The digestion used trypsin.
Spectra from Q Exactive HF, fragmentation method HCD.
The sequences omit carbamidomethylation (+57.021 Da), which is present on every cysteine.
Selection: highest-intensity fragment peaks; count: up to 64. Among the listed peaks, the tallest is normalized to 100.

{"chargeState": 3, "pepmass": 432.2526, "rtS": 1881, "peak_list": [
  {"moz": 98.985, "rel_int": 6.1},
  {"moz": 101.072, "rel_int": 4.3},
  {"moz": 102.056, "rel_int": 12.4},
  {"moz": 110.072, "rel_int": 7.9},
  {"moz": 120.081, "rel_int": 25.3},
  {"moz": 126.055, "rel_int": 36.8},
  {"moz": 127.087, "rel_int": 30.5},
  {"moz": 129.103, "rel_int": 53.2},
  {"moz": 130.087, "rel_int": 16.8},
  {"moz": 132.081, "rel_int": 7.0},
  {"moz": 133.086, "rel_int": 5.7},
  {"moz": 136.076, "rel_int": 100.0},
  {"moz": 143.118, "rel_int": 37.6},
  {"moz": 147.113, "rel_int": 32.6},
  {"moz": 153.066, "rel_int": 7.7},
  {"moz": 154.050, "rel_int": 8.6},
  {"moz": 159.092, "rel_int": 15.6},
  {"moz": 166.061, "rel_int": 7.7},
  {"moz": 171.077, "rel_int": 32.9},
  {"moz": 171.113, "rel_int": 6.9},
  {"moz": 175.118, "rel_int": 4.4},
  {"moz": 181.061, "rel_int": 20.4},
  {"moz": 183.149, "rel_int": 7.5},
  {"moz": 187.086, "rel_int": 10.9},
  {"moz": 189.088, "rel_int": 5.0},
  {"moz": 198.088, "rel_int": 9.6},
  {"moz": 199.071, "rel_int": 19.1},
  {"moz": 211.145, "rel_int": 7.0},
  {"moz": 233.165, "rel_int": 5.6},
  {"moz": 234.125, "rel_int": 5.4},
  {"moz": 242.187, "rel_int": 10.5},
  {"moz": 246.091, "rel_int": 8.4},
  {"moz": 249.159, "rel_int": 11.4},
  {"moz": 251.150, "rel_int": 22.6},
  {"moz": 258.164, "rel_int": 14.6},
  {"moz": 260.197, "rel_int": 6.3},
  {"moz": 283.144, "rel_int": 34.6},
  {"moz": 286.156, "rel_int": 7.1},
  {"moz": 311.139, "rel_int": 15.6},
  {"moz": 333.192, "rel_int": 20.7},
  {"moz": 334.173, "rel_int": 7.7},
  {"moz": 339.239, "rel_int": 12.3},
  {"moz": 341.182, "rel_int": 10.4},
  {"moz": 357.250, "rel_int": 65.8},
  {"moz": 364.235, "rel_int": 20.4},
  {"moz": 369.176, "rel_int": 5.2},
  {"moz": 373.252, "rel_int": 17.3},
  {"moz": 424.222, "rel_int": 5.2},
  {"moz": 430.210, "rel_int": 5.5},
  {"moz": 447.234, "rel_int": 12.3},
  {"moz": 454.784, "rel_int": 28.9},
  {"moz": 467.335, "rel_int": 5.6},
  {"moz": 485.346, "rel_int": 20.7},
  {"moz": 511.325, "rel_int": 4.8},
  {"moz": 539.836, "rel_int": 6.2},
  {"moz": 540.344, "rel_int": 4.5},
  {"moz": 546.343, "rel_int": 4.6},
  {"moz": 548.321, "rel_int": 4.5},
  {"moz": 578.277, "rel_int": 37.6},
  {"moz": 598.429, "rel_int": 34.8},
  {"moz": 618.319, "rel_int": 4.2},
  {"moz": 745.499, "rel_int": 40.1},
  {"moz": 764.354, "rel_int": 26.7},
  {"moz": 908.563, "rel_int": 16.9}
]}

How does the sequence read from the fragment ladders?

In neutral form, the 3+ precursor at m/z 432.2526 has a mass of 1293.736 Da.

y-ion series, C-terminus onward, starting at 19.018 (water plus a proton):
y1 147.113: +128.095 = K
y2 260.197: +113.084 = L/I
y3 357.250: +97.053 = P
y4 485.346: +128.096 = K
y5 598.429: +113.083 = L/I
y6 745.499: +147.070 = F
y7 908.563: +163.064 = Y
MH+ - last y ion: 386.18 = residues not identified by this step

Sequence with mass gaps: <gap 386.18>YFLKPLK. Each L may be isoleucine.

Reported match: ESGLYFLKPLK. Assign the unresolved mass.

The gap of 386.18 is ESGL, calculated 386.180.
Peptide mass: 1293.733 Da (calculated).

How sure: 99%
Matched peaks:
mz,ion
147.11,y1
260.20,y2
357.25,y3
485.35,y4
598.43,y5
745.50,y6
373.25,y6(2+)
908.56,y7
454.78,y7(2+)
511.33,y8(2+)
539.84,y9(2+)
129.10,y1-H2O
130.09,y1-NH3
242.19,y2-H2O
339.24,y3-H2O
467.34,y4-H2O
199.07,b2-H2O
369.18,b4-H2O
102.06,a1
189.09,a2
143.12,int(GL-CO)
171.11,int(GL)
183.15,int(PL-CO)
211.15,int(PL)
283.14,int(YF-CO)
311.14,int(YF)
424.22,int(LYF)
120.08,imm(F)
136.08,imm(Y)